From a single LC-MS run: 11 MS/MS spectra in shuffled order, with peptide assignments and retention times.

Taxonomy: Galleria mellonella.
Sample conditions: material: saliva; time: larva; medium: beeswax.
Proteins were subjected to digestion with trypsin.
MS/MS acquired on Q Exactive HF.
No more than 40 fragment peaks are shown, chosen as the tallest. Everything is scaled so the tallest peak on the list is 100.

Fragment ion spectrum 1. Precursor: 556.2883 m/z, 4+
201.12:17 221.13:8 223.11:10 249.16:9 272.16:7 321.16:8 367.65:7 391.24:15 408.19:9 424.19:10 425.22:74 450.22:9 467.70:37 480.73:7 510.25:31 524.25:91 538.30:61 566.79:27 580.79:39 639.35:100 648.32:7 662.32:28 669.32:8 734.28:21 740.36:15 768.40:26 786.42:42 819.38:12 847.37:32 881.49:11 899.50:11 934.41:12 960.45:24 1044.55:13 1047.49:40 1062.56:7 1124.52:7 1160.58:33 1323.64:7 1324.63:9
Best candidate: SIAASHHDDLIYLFTLSYR
Posterior probability: 99%
Fragment annotation: 201.12 is b2, 272.16 is b3, 321.16 is y2-NH3, 408.19 is y3-NH3, 425.22 is y3, 467.70 is b9++, 524.25 is b10++, 538.30 is y4, 580.79 is b11++, 639.35 is y5, 662.32 is b12++, 768.40 is y6-H2O, 786.42 is y6, 819.38 is b8, 881.49 is y7-H2O, 899.50 is y7, 934.41 is b9, 1044.55 is y8-H2O, 1047.49 is b10, 1062.56 is y8, 1160.58 is b11, 1323.64 is b12, 1324.63 is b12 isotope
RT: 58.5 min

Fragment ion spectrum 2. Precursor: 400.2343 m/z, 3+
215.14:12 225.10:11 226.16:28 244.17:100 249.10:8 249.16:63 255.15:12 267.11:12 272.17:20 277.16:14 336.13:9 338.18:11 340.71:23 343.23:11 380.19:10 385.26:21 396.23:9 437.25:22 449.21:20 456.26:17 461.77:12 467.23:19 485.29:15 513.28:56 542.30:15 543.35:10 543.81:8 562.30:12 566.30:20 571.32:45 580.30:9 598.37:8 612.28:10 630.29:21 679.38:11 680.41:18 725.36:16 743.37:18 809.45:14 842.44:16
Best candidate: IYLEHSIVPK
Posterior probability: 99%
Fragment annotation: 226.16 is y2-H2O, 244.17 is y2, 249.16 is a2, 277.16 is b2, 338.18 is internal-HSI, 340.71 is y6++, 343.23 is y3, 380.19 is internal-LEH, 396.23 is y7-H2O++, 437.25 is internal-HSIV, 461.77 is y8++, 467.23 is internal-LEHS, 543.35 is y5, 680.41 is y6, 725.36 is b6-H2O, 743.37 is b6, 809.45 is y7
RT: 23.4 min

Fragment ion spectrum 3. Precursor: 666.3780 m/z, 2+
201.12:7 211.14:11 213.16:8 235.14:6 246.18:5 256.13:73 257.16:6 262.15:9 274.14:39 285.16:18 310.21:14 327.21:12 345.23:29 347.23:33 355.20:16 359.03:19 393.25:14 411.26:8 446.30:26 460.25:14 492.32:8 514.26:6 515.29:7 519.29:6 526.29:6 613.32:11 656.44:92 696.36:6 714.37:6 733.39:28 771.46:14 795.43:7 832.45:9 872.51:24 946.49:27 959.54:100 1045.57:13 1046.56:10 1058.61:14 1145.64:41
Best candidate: SVSVSTDPIVTVK
Posterior probability: 99%
Fragment annotation: 201.12 is internal-VT, 211.14 is internal-PI, 213.16 is internal-IV, 246.18 is y2, 256.13 is b3-H2O, 274.14 is b3, 310.21 is internal-PIV, 347.23 is y3, 355.20 is b4-H2O, 411.26 is internal-PIVT, 446.30 is y4, 656.44 is y6, 771.46 is y7, 872.51 is y8, 959.54 is y9, 1058.61 is y10, 1145.64 is y11
RT: 30.0 min

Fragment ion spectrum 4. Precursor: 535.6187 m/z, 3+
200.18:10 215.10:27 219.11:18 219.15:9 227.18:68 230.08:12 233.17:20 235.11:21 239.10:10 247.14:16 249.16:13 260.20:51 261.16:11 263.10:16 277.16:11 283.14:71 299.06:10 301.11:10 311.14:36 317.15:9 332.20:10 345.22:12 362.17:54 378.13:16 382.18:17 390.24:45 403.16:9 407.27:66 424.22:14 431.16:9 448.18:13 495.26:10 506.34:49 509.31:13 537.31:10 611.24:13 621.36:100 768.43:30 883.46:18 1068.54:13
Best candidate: LLYFANDFDVFLK
Posterior probability: 99%
Fragment annotation: 215.10 is internal-DV, 219.11 is internal-FA, 219.15 is internal-VF-CO, 227.18 is b2, 230.08 is internal-ND, 233.17 is internal-FL-CO, 235.11 is internal-DF-CO, 247.14 is internal-VF, 249.16 is internal-LY-CO, 260.20 is y2, 261.16 is internal-FL, 263.10 is internal-DF, 277.16 is internal-LY, 283.14 is internal-YF-CO, 301.11 is internal-AND, 311.14 is internal-YF, 362.17 is internal-FDV, 378.13 is internal-DFD, 382.18 is internal-YFA, 390.24 is b3, 407.27 is y3, 424.22 is internal-LYF, 448.18 is internal-FAND, 495.26 is internal-LYFA, 506.34 is y4, 509.31 is a4, 537.31 is b4, 621.36 is y5, 768.43 is y6, 883.46 is y7, 1068.54 is y9
RT: 74.1 min

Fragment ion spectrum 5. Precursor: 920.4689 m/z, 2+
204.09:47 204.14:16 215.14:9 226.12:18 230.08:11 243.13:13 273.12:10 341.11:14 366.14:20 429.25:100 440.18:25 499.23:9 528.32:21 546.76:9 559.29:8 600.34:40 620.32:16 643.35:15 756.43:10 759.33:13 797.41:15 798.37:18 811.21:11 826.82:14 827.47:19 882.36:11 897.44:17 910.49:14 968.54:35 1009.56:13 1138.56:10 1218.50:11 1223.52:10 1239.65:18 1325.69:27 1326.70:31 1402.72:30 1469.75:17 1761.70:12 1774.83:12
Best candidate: IEQGSPSWQALDVPQGK
Posterior probability: 99%
Fragment annotation: 204.14 is y2, 215.14 is a2, 243.13 is b2, 273.12 is internal-QGS, 429.25 is y4, 499.23 is internal-PSWQ, 528.32 is y5, 643.35 is y6, 756.43 is y7, 827.47 is y8, 1325.69 is y12, 1469.75 is y14
RT: 39.0 min

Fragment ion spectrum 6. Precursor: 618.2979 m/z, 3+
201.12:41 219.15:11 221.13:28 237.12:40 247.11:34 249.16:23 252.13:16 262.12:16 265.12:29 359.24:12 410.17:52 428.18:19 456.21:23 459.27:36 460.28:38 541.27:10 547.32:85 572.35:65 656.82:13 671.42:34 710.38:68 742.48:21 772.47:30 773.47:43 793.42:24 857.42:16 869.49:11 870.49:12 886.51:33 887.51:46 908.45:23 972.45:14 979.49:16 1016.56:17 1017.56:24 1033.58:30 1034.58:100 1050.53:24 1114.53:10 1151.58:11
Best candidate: YTYIPTAADM(+15.99)YSTALR
Posterior probability: 99%
Fragment annotation: 237.12 is a2, 247.11 is b2-H2O, 265.12 is b2, 359.24 is y3, 410.17 is b3-H2O, 428.18 is b3, 456.21 is internal-PTAAD, 460.28 is y4, 541.27 is b4, 547.32 is y5, 656.82 is y12++, 710.38 is y6, 793.42 is y7-CH4SO, 857.42 is y7, 908.45 is y8-CH4SO, 972.45 is y8, 979.49 is y9-CH4SO, 1050.53 is y10-CH4SO, 1114.53 is y10, 1151.58 is y11-CH4SO
RT: 44.3 min

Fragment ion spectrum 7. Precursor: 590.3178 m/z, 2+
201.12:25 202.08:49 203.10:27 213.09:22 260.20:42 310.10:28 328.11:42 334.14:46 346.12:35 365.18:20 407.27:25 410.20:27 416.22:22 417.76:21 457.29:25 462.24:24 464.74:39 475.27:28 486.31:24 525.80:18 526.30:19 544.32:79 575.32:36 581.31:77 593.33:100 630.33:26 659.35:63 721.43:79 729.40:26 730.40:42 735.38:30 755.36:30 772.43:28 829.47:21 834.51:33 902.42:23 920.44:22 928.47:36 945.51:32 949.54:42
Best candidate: ETDLKGEFLK
Posterior probability: 99%
Fragment annotation: 203.10 is a2, 213.09 is b2-H2O, 260.20 is y2, 328.11 is b3-H2O, 334.14 is internal-GEF, 346.12 is b3, 407.27 is y3, 417.76 is y7++, 462.24 is internal-KGEF, 475.27 is y8++, 525.80 is y9++, 526.30 is y9++ isotope, 575.32 is y5-H2O, 581.31 is precursor-H2O++, 593.33 is y5, 721.43 is y6, 755.36 is b7-H2O, 834.51 is y7, 902.42 is b8-H2O, 920.44 is b8, 949.54 is y8
RT: 22.3 min

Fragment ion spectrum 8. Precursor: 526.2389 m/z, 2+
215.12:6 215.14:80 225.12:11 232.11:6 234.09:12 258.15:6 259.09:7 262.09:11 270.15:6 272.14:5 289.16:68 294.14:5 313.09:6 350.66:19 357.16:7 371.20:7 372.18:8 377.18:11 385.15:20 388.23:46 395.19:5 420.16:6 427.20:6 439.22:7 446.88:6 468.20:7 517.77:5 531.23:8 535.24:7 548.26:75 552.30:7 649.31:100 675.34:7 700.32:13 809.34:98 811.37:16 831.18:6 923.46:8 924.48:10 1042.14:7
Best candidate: ELC(+57.02)TC(+57.02)VGGR
Posterior probability: 99%
Fragment annotation: 215.14 is a2, 225.12 is b2-H2O, 234.09 is internal-C(+57.02)T-CO, 262.09 is internal-C(+57.02)T, 272.14 is y3-NH3, 289.16 is y3, 371.20 is y4-NH3, 385.15 is b3-H2O, 388.23 is y4, 531.23 is y5-NH3, 548.26 is y5, 649.31 is y6, 809.34 is y7
RT: 10.6 min

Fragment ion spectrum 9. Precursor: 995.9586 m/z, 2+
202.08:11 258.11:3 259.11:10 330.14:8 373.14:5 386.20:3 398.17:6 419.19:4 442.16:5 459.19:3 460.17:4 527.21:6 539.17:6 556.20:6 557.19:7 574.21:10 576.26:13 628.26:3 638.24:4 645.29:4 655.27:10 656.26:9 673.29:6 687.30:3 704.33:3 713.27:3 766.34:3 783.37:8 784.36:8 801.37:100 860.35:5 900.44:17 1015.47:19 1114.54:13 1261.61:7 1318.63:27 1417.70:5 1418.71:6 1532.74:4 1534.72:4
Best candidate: NSGAEDVGFVDVPQGDEQK
Posterior probability: 99%
Fragment annotation: 202.08 is b2, 258.11 is internal-EQ, 259.11 is b3, 330.14 is b4, 373.14 is internal-DEQ, 386.20 is y3-H2O, 398.17 is internal-PQGD, 419.19 is internal-DVGF, 442.16 is b5-NH3, 459.19 is b5, 527.21 is internal-PQGDE, 556.20 is b6-H2O, 574.21 is b6, 576.26 is y5, 645.29 is a7, 655.27 is b7-H2O, 656.26 is b7-NH3, 673.29 is b7, 687.30 is y6-NH3, 704.33 is y6, 713.27 is b8-NH3, 783.37 is y7-H2O, 784.36 is y7-NH3, 801.37 is y7, 860.35 is b9-NH3, 900.44 is y8, 1015.47 is y9, 1114.54 is y10, 1261.61 is y11, 1318.63 is y12, 1417.70 is y13, 1418.71 is y13 isotope, 1532.74 is y14
RT: 33.2 min

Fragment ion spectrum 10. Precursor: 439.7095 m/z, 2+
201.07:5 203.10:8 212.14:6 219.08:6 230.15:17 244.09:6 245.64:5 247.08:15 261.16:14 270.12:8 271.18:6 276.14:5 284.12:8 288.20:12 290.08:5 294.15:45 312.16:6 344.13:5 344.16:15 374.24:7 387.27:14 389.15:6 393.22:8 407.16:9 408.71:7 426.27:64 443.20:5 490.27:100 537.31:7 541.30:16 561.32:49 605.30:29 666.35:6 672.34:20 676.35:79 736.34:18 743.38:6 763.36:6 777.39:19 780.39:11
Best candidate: AAMDPVM(+15.99)K
Posterior probability: 99%
Fragment annotation: 230.15 is y2-CH4SO, 245.64 is y4++, 276.14 is y2-H2O, 294.15 is y2, 312.16 is internal-DPV, 344.13 is internal-MDP, 344.16 is internal-PVM(+15.99), 389.15 is b4, 393.22 is y3, 426.27 is y4-CH4SO, 443.20 is internal-MDPV, 490.27 is y4, 541.30 is y5-CH4SO, 605.30 is y5, 672.34 is y6-CH4SO, 736.34 is y6, 743.38 is y7-CH4SO
RT: 7.6 min

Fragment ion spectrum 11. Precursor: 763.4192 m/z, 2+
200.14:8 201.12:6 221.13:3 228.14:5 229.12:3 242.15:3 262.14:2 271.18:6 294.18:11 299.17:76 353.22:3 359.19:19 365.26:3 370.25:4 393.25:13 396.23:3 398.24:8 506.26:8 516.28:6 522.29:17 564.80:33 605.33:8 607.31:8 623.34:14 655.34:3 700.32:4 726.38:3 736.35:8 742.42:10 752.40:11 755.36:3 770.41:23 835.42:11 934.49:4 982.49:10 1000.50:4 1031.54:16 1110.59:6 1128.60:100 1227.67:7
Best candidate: GLQVPPVVETFPDK
Posterior probability: 99%
Fragment annotation: 200.14 is internal-QV-CO, 201.12 is internal-VE-CO, 228.14 is internal-QV, 229.12 is internal-VE, 242.15 is internal-LQ, 262.14 is y2, 271.18 is a3, 294.18 is internal-VPP, 299.17 is b3, 359.19 is y3, 370.25 is a4, 393.25 is internal-VPPV, 398.24 is b4, 506.26 is y4, 516.28 is y9++, 522.29 is internal-PPVVE, 564.80 is y10++, 605.33 is y11-H2O++, 607.31 is y5, 623.34 is internal-PPVVET, 736.35 is y6, 835.42 is y7, 934.49 is y8, 1031.54 is y9, 1110.59 is y10-H2O, 1128.60 is y10, 1227.67 is y11
RT: 47.1 min